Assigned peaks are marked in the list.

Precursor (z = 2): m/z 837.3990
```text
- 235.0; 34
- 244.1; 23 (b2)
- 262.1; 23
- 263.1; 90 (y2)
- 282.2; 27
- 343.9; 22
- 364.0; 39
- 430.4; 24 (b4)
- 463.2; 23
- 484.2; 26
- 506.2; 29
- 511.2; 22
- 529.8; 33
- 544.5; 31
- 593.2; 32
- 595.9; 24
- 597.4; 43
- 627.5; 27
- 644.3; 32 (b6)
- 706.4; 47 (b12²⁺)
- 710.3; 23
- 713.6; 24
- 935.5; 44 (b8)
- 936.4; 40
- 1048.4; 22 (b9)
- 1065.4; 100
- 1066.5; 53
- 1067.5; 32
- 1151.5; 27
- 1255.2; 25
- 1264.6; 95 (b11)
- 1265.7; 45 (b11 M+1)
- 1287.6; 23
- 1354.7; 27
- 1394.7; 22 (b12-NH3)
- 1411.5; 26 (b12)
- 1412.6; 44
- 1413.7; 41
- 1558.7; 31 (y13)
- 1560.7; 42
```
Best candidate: DKVSLTC[Carbamidomethyl]MITDFFP (confidence 0.99)
Mods: carbamidomethylation on C7
Calculated monoisotopic mass: 1672.7841 Da
Explained intensity: 35%
Bonds covered: 8 of 13
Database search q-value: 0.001
Precursor neutral mass: 1672.783 Da
Specificity: one end was not made by the enzyme
Order taken from the database: V3-S4, L5-T6, C7-M8, T10-D11, F13-P14

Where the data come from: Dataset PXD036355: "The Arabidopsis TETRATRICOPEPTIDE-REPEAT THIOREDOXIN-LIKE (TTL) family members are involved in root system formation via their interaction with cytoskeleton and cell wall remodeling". The sample under study is from Arabidopsis thaliana. enzyme=trypsin. The instrument used was Orbitrap Fusion. MS2 resolution: low (0.5 m/z tolerance).